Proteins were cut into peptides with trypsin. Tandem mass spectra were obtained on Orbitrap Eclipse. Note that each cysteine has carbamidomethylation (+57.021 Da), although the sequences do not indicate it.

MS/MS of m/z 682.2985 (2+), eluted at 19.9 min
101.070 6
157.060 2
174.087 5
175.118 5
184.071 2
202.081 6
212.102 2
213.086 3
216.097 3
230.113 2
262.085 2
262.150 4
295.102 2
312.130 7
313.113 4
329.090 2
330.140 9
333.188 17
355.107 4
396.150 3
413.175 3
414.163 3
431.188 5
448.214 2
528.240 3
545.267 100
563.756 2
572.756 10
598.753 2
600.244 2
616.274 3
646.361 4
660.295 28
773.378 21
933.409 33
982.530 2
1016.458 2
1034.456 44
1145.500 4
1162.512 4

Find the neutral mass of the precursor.
1362.582 Da, calculated as (m/z − 1.00728) × 2.

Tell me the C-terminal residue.
R, arginine.

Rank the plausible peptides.
NSQTCLDPDASR (prob. 0.99)

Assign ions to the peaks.
ion	m/z
y5	545.267
y9	1034.456
y8	933.409
y6	660.295
y7	773.378
y3	333.188
y10-H2O 2+	572.756
b3	330.140
b3-H2O	312.130
imm(Q)	101.070
b2	202.081
y1	175.118
a2	174.087
b4	431.188
b3-NH3	313.113
y2	262.150
y10	1162.512
b4-H2O	413.175
b4-NH3	414.163
internal SQ	216.097
internal DP	213.086
y11-H2O 2+	616.274
y5-NH3	528.240
y4	448.214
internal TC	262.085
internal QT	230.113
b2-H2O	184.071
internal QT-H2O	212.102

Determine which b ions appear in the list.
b2, b3 and b4.

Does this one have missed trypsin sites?
No, none.